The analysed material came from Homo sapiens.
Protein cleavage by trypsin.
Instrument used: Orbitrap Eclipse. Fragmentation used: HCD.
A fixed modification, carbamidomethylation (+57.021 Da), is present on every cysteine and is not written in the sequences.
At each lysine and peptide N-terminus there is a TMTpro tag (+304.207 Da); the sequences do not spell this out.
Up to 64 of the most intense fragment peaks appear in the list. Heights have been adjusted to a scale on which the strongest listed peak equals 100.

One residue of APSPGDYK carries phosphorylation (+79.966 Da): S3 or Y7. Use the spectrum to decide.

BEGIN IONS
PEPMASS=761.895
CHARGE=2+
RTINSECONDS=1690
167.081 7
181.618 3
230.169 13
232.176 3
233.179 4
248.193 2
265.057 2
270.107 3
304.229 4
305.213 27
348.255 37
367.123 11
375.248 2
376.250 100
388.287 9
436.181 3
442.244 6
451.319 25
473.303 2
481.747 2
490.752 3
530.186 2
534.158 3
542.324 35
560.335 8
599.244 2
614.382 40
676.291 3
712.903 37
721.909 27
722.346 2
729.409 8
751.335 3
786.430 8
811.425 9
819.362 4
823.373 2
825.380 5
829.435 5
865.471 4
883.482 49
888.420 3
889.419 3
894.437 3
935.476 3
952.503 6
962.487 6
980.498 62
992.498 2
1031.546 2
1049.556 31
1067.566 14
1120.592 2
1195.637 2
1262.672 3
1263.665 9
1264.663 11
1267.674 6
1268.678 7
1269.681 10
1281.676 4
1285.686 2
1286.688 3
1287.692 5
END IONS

Fits S3, not Y7: y2 at 614.382, y3 at 729.409 and y5 at 883.482. It sits on S3: APS(ph)PGDYK.

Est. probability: 0.99
Peak annotations: b1 376.25; y5 883.48; y2 614.38; a1 348.26; precursor-H3PO4++ 712.90; b3-H3PO4 542.32; y7-H3PO4 1049.56; whole tag 305.21; y1 451.32; b6-H3PO4 811.43; y3 729.41; y4 786.43; y6-H3PO4 952.50; y5++ 442.24; y5-H2O 865.47; int(PGD) 270.11; int(PS(ph)PGD) 534.16; b2 473.30; int(PS(ph)) 265.06